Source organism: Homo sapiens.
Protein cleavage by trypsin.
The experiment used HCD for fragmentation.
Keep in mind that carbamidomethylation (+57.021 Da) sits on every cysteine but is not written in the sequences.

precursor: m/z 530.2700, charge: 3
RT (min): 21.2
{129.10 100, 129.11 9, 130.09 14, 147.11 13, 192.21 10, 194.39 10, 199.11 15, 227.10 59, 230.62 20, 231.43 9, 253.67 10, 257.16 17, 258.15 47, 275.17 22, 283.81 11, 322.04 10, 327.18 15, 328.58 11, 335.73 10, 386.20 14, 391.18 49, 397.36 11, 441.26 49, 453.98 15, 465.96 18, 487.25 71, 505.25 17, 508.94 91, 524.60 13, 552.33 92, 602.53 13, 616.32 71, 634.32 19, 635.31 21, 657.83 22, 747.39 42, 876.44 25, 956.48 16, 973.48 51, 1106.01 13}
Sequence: RM[Oxidation]SPKPELTEEQK
How sure: 0.99
Also possible: -
Chemical formula: C66H113N19O24S
Share of listed intensity explained: 75%
Backbone bonds with an ion: 7 of 12
Organism: Homo sapiens
Observed mass: 1587.788 Da
Stretches of unproven order: R1-S3, P4-K5, T9-E11
Ions assigned: 129.10 is y1-H2O, 130.09 is y1-NH3, 147.11 is y1, 199.11 is internal PE-CO, 227.10 is internal PE, 257.16 is y2-H2O, 258.15 is y2-NH3, 275.17 is y2, 327.18 is b3-CH4SO, 386.20 is y3-H2O, 391.18 is b3, 487.25 is y8²⁺, 508.94 is prec-CH4SO³⁺, 524.60 is prec-NH3³⁺, 552.33 is b5-CH4SO, 616.32 is b5, 634.32 is y5, 657.83 is b11²⁺, 747.39 is y6, 876.44 is y7, 973.48 is y8